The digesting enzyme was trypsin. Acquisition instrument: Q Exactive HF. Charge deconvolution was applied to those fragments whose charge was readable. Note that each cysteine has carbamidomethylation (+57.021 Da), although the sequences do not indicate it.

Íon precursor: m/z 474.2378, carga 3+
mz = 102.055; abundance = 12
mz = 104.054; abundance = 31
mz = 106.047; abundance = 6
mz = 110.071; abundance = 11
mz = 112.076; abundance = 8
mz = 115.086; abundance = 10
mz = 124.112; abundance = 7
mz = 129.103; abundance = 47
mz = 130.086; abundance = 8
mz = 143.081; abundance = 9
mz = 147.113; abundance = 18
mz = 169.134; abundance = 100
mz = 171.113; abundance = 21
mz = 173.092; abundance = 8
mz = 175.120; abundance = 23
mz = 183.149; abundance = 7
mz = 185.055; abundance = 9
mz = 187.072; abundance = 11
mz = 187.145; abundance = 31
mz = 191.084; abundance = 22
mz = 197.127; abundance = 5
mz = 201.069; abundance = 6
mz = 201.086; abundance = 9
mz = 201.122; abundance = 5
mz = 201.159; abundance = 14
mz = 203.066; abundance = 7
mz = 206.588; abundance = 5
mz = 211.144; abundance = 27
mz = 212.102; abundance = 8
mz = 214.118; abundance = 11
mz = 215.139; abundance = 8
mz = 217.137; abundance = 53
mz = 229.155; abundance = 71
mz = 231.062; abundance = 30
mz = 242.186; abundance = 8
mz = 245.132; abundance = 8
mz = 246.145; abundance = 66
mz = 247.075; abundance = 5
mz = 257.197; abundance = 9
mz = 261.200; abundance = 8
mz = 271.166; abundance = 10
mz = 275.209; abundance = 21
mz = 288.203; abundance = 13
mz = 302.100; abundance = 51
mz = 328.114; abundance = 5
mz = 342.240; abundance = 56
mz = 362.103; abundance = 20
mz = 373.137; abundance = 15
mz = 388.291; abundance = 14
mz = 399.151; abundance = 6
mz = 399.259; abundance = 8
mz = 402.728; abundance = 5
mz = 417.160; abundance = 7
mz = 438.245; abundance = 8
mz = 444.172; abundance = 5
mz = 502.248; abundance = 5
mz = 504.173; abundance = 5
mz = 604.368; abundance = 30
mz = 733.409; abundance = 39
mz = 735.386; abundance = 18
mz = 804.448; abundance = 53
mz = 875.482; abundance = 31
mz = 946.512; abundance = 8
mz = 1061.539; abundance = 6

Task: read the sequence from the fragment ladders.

With m/z 474.2378 and charge 3+, the precursor has a neutral mass of 1419.692 Da.

The y ladder begins at 19.018 (water plus a proton) and is read from the C-terminus:
y1 147.113: +128.095 = K
y2 275.209: +128.096 = K
y3 388.291: +113.082 = L/I
y5 604.368: +216.077 = maybe D + T, or E + S; order not shown
y6 733.409: +129.041 = E
y7 804.448: +71.039 = A
y8 875.482: +71.034 = A
y9 946.512: +71.030 = A
y10 1061.539: +115.027 = D
From the final y ion to the full peptide (MH+): 359.16 = an unresolved gap

These singly charged ions give only part of the sequence: [gap 359.16]DAAAE[gap 216.077]LKK. Leu and Ile weigh the same, so both are written L.

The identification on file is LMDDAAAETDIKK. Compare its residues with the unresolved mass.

359.16: LMD, 359.151 by calculation
216.077: TD, 216.075 by calculation
Its calculated mass is 1419.692 Da, and the precursor gives 1419.692.

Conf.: 99%
Identified fragments: y1 = 147.11; y2 = 275.21; y3 = 388.29; y5 = 604.37; y6 = 733.41; y7 = 804.45; y7(2+) = 402.73; y8 = 875.48; y8(2+) = 438.25; y9 = 946.51; y10 = 1061.54; b2 = 245.13; y1-H2O = 129.10; y1-NH3 = 130.09; y2-H2O = 257.20; a2 = 217.14; int. AAA = 214.12; int. DDA = 302.10; int. MDD = 362.10; int. DDAA = 373.14; int. AETD = 417.16; imm. E = 102.06; imm. M = 104.05